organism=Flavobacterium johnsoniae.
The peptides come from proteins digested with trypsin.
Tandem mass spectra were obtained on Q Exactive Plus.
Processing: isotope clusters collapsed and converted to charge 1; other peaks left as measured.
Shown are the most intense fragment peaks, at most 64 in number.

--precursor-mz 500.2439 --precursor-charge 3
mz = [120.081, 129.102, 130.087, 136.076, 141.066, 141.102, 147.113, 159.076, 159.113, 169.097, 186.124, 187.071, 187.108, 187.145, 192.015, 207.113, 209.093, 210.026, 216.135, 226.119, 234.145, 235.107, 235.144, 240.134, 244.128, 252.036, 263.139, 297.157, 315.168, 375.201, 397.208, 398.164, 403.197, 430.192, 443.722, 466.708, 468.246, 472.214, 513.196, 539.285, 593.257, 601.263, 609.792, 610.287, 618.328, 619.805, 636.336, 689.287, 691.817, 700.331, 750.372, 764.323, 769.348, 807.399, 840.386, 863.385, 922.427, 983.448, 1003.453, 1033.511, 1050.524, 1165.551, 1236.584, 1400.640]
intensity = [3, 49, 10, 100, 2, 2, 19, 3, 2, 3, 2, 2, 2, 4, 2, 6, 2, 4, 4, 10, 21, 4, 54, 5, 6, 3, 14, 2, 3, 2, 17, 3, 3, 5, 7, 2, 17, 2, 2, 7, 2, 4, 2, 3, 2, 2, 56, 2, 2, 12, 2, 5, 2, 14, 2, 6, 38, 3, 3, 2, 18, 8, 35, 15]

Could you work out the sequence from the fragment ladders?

The precursor, m/z 500.2439 with charge state 3+, has neutral mass 1497.710 Da.

Take water plus a proton (19.018) as the start and read the y series from the C-terminus:
y1 147.113: +128.095 = K
y2 234.145: +87.032 = S
y3 397.208: +163.063 = Y
y4 468.246: +71.038 = A
y5 539.285: +71.039 = A
y6 636.336: +97.051 = P
y7 750.372: +114.036 = N
y8 807.399: +57.027 = G
y9 922.427: +115.028 = D
y10 1050.524: +128.097 = K
y11 1165.551: +115.027 = D
y12 1236.584: +71.033 = A
Delta (MH+ - last y): 262.13 = tentatively V + Y, order unknown

b series, read from the N-terminus, beginning at a proton (1.007):
b2 263.139: +262.132 = tentatively V + Y, order unknown
b 863.385: +600.246 = a gap (residues unknown)

Together the steps give [262.132]ADKDGNPAAYSK, with each open stretch written as its mass.

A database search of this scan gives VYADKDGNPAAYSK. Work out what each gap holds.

VY weighs 262.132, for the gap of 262.132.
Calculated mass 1497.710 Da; observed 1497.710 Da.

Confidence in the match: confident
Assigned peaks: 147.11 -> y1 | 234.15 -> y2 | 397.21 -> y3 | 468.25 -> y4 | 539.29 -> y5 | 636.34 -> y6 | 750.37 -> y7 | 807.40 -> y8 | 922.43 -> y9 | 1050.52 -> y10 | 1165.55 -> y11 | 1236.58 -> y12 | 700.33 -> y13²⁺ | 263.14 -> b2 | 863.39 -> b8 | 129.10 -> y1-H2O | 130.09 -> y1-NH3 | 216.14 -> y2-H2O | 618.33 -> y6-H2O | 609.79 -> y12-H2O²⁺ | 610.29 -> y12-NH3²⁺ | 691.82 -> y13-NH3²⁺ | 472.21 -> b9-NH3²⁺ | 235.14 -> a2 | 141.10 -> int(PA-CO) | 159.08 -> int(AD-CO) | 169.10 -> int(PA) | 187.07 -> int(AD) | 207.11 -> int(YA-CO) | 235.11 -> int(YA) | 240.13 -> int(PAA) | 244.13 -> int(DK) | 315.17 -> int(ADK) | 403.20 -> int(PAAY) | 430.19 -> int(ADKD) | 136.08 -> immonium Y